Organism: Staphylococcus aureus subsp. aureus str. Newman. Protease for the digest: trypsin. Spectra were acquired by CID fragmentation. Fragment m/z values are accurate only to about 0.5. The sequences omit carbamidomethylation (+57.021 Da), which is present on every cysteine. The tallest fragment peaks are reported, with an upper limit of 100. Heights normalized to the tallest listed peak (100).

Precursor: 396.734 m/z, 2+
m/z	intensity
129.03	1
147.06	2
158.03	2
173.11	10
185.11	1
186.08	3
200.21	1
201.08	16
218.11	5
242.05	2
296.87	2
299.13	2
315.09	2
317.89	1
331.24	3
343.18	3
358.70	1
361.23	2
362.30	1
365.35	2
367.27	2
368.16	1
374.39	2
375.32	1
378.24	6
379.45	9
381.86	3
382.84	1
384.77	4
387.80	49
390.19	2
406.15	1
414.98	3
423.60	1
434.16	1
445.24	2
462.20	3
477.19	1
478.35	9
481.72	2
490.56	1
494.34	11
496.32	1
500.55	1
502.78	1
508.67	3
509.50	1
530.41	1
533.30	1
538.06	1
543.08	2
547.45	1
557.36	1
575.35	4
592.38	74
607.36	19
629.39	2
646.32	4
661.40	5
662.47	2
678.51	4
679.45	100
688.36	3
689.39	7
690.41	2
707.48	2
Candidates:
#1 ISNFIAK (99%)
Molecular formula: C37H61N9O10
Calculated mass: 791.4541 Da
Share of listed intensity explained: 67%
Backbone bonds with an ion: 6 of 6
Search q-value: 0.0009
Order not shown by the fragments: none
Peak identities: 147.06 y1, 173.11 a2, 201.08 b2, 218.11 y2, 331.24 y3, 387.80 prec-H2O(2+), 462.20 b4, 478.35 y4, 592.38 y5, 629.39 b6-NH3, 646.32 b6, 661.40 y6-H2O, 662.47 y6-H2O+i, 679.45 y6